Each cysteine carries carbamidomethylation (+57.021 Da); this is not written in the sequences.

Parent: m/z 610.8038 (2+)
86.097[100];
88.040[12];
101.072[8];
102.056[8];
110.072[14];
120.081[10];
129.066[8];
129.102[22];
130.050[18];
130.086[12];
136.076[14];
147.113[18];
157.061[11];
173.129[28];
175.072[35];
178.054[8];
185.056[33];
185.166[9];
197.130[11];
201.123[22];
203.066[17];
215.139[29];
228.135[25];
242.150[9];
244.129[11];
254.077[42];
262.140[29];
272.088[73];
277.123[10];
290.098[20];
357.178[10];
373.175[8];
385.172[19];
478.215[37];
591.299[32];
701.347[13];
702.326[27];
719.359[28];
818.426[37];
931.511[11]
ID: DSSLVQLSES(+27.99)K
Est. probability: 90%
Error: -0.1 ppm | Matched intensity: 78% | Backbone bonds with an ion: 8 of 10 | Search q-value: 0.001 | From protein: Calcium-binding and coiled-coil domain-containing protein 1 (CALCOCO1, Q9P1Z2) | Residues: 459-469 | Measured neutral mass: 1219.593 Da | Order not fixed by the main ion series: D1-S2, S8-E9
Identified fragments: immonium L/I 86.097, b3-H2O 272.088, y7 818.426, y4 478.215, a2 175.072, b2-H2O 185.056, y5 591.299, y2 262.140, int. SL-CO 173.129, y6 719.359, y6-NH3 702.326, int. VQ 228.135, y1-H2O 129.102, int. SL 201.123, b3 290.098, b4-H2O 385.172, y1 147.113, b2 203.066, y6-H2O 701.347, y1-NH3 130.086, a1 88.040, y2-H2O 244.129, y8 931.511, int. QL 242.150, y3-H2O 373.175, immonium Q 101.072, immonium E 102.056

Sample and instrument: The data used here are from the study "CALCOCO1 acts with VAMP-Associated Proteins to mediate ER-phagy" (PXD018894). This sample is of Homo sapiens origin. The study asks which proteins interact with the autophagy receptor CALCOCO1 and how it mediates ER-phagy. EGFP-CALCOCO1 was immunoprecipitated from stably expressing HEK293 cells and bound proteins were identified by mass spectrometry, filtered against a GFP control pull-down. GFP immunoprecipitation (µMACS), SDS-PAGE, in-gel reduction, alkylation and trypsin digestion, C18 tip cleanup; EASY-nLC1000 with 50 cm C18 EASY-Spray column, 50 min gradient; Q Exactive, data-dependent Top10. Sample conditions: strain: Flp-In T-REx HEK293; material: cell lysate; genotype: stable expression of EGFP-CALCOCO1; treatment: bait: EGFP-CALCOCO1; extract: GFP immunoprecipitate. Cleaved with trypsin. Spectra were recorded on Q Exactive using HCD fragmentation.